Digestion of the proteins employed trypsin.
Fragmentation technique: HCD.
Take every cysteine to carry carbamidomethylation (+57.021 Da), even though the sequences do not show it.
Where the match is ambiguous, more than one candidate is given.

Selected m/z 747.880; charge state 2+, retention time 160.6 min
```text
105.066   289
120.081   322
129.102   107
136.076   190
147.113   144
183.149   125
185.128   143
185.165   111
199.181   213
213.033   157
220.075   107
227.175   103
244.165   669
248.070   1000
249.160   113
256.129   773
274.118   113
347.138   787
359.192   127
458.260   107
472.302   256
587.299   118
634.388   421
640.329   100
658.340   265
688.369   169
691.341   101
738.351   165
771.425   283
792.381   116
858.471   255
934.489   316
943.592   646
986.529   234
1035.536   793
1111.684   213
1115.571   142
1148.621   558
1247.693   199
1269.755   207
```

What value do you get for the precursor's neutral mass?
Neutral mass = 2 × (m/z − 1.00728) = 1493.745 Da.

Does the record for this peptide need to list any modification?
Yes. Modification entry: deamidation on Q9.

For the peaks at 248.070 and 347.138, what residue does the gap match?
The interval measures 99.068 and matches valine (V), residue mass 99.068.

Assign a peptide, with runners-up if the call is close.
{"SCVITYLAQ[+0.9840]VDPK": "99%"}

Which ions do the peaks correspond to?
147.11	y1
244.17	y2
359.19	y3
458.26	y4
587.30	y5
658.34	y6
771.43	y7
934.49	y8
1035.54	y9
1148.62	y10
1247.69	y11
248.07	b2
347.14	b3
129.10	y1-H2O
640.33	y6-H2O
220.08	a2
185.13	internal LA
136.08	imm. Y

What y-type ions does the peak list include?
y1, y2, y3, y4, y5, y6, y7, y8, y9, y10 and y11.